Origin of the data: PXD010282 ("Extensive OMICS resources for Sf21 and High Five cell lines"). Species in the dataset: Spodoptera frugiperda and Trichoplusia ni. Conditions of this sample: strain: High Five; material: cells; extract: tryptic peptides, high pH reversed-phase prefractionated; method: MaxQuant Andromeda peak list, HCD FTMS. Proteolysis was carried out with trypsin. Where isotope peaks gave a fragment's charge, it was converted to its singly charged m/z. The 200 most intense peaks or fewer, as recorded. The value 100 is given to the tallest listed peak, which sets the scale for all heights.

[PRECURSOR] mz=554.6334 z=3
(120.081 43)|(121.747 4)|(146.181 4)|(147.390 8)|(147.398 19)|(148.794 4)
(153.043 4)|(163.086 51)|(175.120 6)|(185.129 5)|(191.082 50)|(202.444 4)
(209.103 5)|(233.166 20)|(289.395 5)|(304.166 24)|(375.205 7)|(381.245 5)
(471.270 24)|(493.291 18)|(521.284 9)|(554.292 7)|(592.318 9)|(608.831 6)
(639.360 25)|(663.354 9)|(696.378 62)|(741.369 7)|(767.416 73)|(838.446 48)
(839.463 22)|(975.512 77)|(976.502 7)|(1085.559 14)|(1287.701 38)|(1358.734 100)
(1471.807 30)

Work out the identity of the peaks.
m/z 175.120: y1 +R
m/z 471.270: y4 +PAQ
m/z 639.360: y6 +PA
m/z 696.378: y7 +G
m/z 767.416: y8 +A
m/z 838.446: y9 +A
m/z 975.512: y10 +H
m/z 608.831: y12++ +LQ
m/z 1287.701: y13 +A
m/z 1358.734: y14 +A
m/z 1471.807: y15 +I
m/z 191.082: b1 +(carb)-F
m/z 304.166: b2 +I
m/z 375.205: b3 +A
m/z 163.086: a1
m/z 185.129: internal IA
m/z 209.103: internal HA
m/z 120.081: imm. F

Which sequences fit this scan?
* (carb)-FIAALQHAAGPAPAQR (85%)